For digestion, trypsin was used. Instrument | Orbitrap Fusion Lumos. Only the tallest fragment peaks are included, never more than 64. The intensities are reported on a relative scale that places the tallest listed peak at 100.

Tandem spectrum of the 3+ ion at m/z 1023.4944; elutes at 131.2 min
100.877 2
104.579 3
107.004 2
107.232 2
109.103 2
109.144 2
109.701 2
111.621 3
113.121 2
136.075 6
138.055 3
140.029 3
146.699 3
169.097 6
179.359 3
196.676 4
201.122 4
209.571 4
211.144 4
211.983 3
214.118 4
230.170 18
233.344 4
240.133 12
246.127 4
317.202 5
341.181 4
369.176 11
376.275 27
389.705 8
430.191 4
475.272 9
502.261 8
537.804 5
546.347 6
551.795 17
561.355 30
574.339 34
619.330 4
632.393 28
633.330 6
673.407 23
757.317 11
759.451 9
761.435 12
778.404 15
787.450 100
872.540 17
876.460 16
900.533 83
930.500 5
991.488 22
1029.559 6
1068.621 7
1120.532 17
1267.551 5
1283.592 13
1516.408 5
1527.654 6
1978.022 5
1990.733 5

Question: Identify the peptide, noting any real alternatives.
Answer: (+229.16)-STGVVNIPAAEC(+57.02)LDEYEDDEAGQK(+229.16), probability 0.99

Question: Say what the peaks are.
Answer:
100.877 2 ?
104.579 3 ?
107.004 2 ?
107.232 2 ?
109.103 2 ?
109.144 2 ?
109.701 2 ?
111.621 3 ?
113.121 2 ?
136.075 6 imm Y
138.055 3 ?
140.029 3 ?
146.699 3 ?
169.097 6 internal PA
179.359 3 ?
196.676 4 ?
201.122 4 ?
209.571 4 ?
211.144 4 internal IP
211.983 3 ?
214.118 4 internal VN
230.170 18 intact tag
233.344 4 ?
240.133 12 internal PAA
246.127 4 ?
317.202 5 b1
341.181 4 ?
369.176 11 internal PAAE
376.275 27 y1
389.705 8 ?
430.191 4 ?
475.272 9 b3
502.261 8 ?
537.804 5 ?
546.347 6 a4
551.795 17 ?
561.355 30 y3
574.339 34 b4
619.330 4 ?
632.393 28 y4
633.330 6 ?
673.407 23 b5
757.317 11 ?
759.451 9 a6
761.435 12 y5
778.404 15 ?
787.450 100 b6
872.540 17 a7
876.460 16 y6
900.533 83 b7
930.500 5 ?
991.488 22 y7
1029.559 6 ?
1068.621 7 b9
1120.532 17 y8
1267.551 5 ?
1283.592 13 y9
1516.408 5 ?
1527.654 6 y11
1978.022 5 ?
1990.733 5 ?

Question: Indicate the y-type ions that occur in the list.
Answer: y1, y3, y4, y5, y6, y7, y8, y9 and y11.